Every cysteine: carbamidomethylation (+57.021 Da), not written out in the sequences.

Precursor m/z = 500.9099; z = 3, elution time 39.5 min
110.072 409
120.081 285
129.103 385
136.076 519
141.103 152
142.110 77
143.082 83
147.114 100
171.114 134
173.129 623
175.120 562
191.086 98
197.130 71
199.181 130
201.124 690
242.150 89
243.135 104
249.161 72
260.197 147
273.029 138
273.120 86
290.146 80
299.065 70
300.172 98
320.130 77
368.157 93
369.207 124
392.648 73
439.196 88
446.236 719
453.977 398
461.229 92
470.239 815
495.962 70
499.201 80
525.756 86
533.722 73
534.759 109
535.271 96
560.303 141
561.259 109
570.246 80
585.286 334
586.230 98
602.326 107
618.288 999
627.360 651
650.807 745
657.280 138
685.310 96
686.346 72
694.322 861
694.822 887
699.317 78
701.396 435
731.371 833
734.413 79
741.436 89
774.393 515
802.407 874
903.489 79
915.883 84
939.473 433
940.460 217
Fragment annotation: immonium H (110.07) | int LG (171.11) | a2 (173.13) | y1 (175.12) | b2 (201.12) | int ALG (242.15) | y2-NH3 (273.12) | y2 (290.15) | int SMT (320.13) | int TEH (368.16) | int TEHA (439.20) | y4 (446.24) | y9-H2O++ (461.23) | y9++ (470.24) | int MTEH (499.20) | y10-H2O++ (525.76) | y10++ (534.76) | y5 (561.26) | y11++ (585.29) | y6 (618.29) | y12++ (650.81) | y13-H2O++ (685.31) | y13++ (694.32) | y13++ M+1 (694.82) | b6 (699.32) | y7 (731.37) | y8 (802.41) | y9 (939.47) | b9 (940.46)
Peptide matches:
1. LSMTEHALGDGVDR - near certain
Modified residues: none; Elemental formula: C61H101N19O23S; Error: +2.7 ppm; Explained intensity: 66%; Bonds covered: 12 of 13

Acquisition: Sample from Homo sapiens. Fragmented by HCD.